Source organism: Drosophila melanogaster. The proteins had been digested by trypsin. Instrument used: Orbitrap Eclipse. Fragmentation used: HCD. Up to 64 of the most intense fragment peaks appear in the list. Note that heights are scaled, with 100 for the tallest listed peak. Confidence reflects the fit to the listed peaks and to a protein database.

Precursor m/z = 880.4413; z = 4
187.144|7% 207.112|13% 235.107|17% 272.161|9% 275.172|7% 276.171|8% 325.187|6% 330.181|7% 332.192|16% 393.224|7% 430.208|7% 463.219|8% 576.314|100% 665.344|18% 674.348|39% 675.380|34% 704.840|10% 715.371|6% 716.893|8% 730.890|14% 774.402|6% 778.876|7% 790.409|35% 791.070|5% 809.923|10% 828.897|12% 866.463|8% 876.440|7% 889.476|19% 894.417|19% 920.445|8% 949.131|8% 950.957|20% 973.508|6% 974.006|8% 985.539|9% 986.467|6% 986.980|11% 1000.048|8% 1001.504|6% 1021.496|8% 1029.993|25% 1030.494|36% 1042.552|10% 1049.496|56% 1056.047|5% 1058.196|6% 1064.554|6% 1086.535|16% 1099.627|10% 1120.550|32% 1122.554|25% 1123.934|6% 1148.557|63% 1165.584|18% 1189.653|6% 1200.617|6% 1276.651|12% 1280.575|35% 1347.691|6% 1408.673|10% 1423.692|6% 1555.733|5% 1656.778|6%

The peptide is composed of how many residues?
Residues: 32.

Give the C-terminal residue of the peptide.
Lysine, K.

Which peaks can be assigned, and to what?
275.172 → y3 +GAK
332.192 → y4 +G
576.314 → y6 +PF
675.380 → y7 +V
790.409 → y8 +D
889.476 → y9 +V
1120.550 → y11 +AC[Carbamidomethyl]
1280.575 → y12 +C[Carbamidomethyl]
1408.673 → y13 +K
704.840 → y13++
1555.733 → y14 +F
1656.778 → y15 +T
828.897 → y15++
894.417 → y16++ +M
950.957 → y17++ +L
1029.993 → y19++ +SA
1086.535 → y20++ +L
791.070 → y22+++ +KA
235.107 → b2 +FS
463.219 → b4 +LD
920.445 → b8
1049.496 → b9 +E
1148.557 → b10 +V
1276.651 → b11 +K
1347.691 → b12 +A
674.348 → b12++
730.890 → b13++ +L
774.402 → b14++ +S
809.923 → b15++ +A
866.463 → b16++ +L
1056.047 → b19++ +MTF
330.181 → b3-H2O
665.344 → b12-H2O++
973.508 → b18-H2O++
974.006 → b18-NH3++
207.112 → a2
1021.496 → a9
272.161 → int. ALS
276.171 → int. FK
430.208 → int. PFGGA
1030.494 → y19++ isotope

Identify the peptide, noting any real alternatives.
* FSLDVSRDEVKALSALMTFKC[Carbamidomethyl]AC[Carbamidomethyl]VDVPFGGAK | very strong

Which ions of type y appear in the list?
y3, y4, y6, y7, y8, y9, y11, y12, y13, y14, y15, y16, y17, y19, y20 and y22.

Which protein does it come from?
Glutamate dehydrogenase, mitochondrial (Gdh, P54385), residues 143 to 174.